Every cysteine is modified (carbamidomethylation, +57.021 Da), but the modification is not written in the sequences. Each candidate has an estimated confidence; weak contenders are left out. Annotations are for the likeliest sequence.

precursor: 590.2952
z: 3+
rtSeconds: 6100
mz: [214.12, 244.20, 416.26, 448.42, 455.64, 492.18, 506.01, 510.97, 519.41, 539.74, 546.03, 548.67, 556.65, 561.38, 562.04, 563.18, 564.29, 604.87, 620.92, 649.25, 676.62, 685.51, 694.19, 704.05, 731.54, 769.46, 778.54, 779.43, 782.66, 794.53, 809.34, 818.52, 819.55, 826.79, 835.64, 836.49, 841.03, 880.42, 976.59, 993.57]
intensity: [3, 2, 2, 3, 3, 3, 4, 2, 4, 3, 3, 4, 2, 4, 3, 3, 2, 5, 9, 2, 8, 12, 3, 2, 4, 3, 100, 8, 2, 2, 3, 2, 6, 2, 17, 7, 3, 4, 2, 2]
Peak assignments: 448.42 y4; 561.38 y5 +L; 731.54 y7 +GL; 818.52 y8 +S; 620.92 y12^2; 685.51 y13^2 +E; 778.54 y14^2 +W; 835.64 y15^2 +N; 214.12 b2 +VN; 809.34 b6; 880.42 b7 +A; 604.87 b11^2; 676.62 y13-18^2
Best candidate: VNWEEEAASGLLTSLK and a sodium ion in place of a proton (+21.982 Da), position not fixed by the fragments (0.90)
Protein: Apolipoprotein B-100 (APOB, P04114)
Neutral mass: 1767.864 Da

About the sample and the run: Taxon: Homo sapiens. Plasma proteomics of human participants challenged with wild-type toxigenic or toxin-negative Salmonella Typhi, compared with uninfected baseline samples. The study asks which host proteins are released in response to typhoid toxin during bacteraemia. Recorded for this sample: material: blood plasma, immunodepleted of 14 abundant proteins. enzyme=trypsin. Mass spectrometer: LTQ Orbitrap Elite. Fragmentation method: CID. Expect fragment mass errors of up to 0.5 m/z.